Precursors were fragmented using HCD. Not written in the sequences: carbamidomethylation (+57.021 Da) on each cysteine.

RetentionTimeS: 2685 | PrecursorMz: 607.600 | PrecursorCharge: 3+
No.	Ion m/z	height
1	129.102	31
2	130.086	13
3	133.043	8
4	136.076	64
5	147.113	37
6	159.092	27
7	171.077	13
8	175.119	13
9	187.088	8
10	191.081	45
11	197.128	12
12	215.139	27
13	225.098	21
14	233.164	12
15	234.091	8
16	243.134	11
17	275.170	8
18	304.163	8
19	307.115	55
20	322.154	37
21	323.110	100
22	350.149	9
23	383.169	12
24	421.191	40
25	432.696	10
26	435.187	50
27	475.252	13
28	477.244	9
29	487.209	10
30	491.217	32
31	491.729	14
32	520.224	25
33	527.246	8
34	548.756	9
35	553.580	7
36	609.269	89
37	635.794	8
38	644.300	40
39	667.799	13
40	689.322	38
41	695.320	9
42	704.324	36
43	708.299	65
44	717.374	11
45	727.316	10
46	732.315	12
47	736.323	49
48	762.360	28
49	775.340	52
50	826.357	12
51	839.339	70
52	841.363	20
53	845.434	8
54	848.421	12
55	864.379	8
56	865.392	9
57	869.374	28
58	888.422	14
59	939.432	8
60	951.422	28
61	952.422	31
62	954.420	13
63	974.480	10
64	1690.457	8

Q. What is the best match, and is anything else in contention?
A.
1. YWHSSAHIMGEAM(+15.99)ER (0.99)

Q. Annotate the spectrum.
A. 175.119 (y1) | 304.163 (y2) | 708.299 (y6) | 839.339 (y7) | 952.422 (y8) | 667.799 (y12++) | 736.323 (y13++) | 491.217 (y13+++) | 350.149 (b2) | 487.209 (b3) | 732.315 (b6) | 869.374 (b7) | 435.187 (b7++) | 491.729 (b8++) | 644.300 (y6-CH4SO) | 775.340 (y7-CH4SO) | 888.422 (y8-CH4SO) | 635.794 (y12-CH4SO++) | 704.324 (y13-CH4SO++) | 727.316 (y13-H2O++) | 322.154 (a2) | 383.169 (int HSSA) | 136.076 (Y immonium) | 159.092 (W immonium)